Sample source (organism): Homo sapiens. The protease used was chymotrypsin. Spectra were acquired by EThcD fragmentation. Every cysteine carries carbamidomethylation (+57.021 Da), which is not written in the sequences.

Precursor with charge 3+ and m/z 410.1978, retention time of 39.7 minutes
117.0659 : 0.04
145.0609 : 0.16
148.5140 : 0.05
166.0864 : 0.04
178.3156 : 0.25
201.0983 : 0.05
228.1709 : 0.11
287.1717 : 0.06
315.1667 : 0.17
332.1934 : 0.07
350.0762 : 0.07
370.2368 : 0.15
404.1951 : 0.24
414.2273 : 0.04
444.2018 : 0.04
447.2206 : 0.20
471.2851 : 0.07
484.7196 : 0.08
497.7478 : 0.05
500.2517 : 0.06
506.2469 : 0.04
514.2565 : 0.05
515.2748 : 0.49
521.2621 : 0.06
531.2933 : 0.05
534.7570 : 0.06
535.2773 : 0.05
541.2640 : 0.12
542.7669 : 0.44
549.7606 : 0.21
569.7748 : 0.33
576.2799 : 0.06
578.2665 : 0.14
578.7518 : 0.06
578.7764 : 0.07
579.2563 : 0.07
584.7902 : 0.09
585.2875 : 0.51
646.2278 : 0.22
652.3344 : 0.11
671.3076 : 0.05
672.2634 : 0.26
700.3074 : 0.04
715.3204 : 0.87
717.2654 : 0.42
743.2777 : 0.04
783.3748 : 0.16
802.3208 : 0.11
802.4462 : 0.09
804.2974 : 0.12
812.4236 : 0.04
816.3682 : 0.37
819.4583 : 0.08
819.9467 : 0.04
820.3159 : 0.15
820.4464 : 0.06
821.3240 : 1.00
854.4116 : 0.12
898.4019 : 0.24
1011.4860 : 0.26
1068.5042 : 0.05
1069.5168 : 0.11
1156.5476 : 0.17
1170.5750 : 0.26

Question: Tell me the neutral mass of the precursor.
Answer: 1227.572 Da, the result of (m/z minus 1.00728) times 3.

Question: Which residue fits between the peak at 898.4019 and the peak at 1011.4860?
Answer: The gap comes to 113.0841. The residue that fits is leucine or isoleucine (L/I), residue mass 113.0841.

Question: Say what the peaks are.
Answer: c7 = 715.3204; z4 = 515.2748; y9++ = 542.7669; c8 = 816.3682; z8 = 1011.4860; p-H2O+++ = 404.1951; z7 = 898.4019; c5 = 447.2206; z10+H = 1156.5476; b4 = 315.1667; b2 = 145.0609; z6 = 783.3748; c6 = 578.2665; z9+H = 1069.5168; z5 = 652.3344; c4 = 332.1934; z9++ = 534.7570; a4 = 287.1717; c10++ = 521.2621; y4 = 531.2933; z9 = 1068.5042; y8++ = 514.2565; z8++ = 506.2469; a2 = 117.0659; z3 = 414.2273

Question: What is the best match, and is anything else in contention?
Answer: GSGLDMHTKPW (confidence 99%)

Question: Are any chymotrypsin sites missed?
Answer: Missed cleavages: 1; C-terminal to L4.

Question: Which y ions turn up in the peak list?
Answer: y4, y8 and y9.

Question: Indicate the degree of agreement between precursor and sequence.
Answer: Calculated m/z 410.1975 implies an error of +0.8 ppm.

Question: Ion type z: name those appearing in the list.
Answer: z3, z4, z5, z6, z7, z8 and z9.